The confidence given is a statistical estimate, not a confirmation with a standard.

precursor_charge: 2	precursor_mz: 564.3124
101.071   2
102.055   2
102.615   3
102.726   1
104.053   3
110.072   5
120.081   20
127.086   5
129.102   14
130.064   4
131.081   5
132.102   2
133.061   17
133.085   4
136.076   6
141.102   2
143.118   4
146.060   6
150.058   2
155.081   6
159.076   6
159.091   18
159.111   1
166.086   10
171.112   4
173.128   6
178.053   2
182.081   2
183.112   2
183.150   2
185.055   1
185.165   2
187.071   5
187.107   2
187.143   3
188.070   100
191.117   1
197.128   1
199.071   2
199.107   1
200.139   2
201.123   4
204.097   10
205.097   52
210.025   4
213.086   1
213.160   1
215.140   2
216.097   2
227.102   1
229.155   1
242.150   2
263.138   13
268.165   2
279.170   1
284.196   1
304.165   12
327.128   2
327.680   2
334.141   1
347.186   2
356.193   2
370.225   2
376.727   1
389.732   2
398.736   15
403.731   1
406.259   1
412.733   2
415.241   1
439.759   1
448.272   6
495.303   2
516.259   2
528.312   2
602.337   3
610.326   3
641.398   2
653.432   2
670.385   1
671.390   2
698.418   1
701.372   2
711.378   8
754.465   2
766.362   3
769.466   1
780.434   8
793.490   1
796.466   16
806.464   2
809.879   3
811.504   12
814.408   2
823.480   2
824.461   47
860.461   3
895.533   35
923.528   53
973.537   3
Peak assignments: 205.097 is y1; 304.165 is y2; 860.461 is y7; 973.537 is y8; 155.081 is b2; 268.165 is b3; 495.303 is b5; 610.326 is b6; 711.378 is b7; 356.193 is b7^2+; 824.461 is b8; 412.733 is b8^2+; 923.528 is b9; 347.186 is b7-H2O^2+; 403.731 is b8-H2O^2+; 127.086 is a2; 796.466 is a8; 895.533 is a9; 159.091 is imm(W)
Best hit: GPLARDTLVW (0.99)
Theoretical neutral mass: 1126.6135 Da
Error: -2.9 ppm
Intensity explained: 41%
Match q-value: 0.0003
Protein match: Acetyl-coenzyme A synthetase 2-like, mitochondrial (ACSS1, Q9NUB1)
Protein positions: 74-83
Observed mass: 1126.610 Da
Order taken from the database: G1-P2, A4-R5

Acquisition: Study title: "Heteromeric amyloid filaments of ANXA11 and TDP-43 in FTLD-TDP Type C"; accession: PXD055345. The specimen is from Homo sapiens. Protein cleavage by chymotrypsin. Acquisition: HCD on Q Exactive Plus.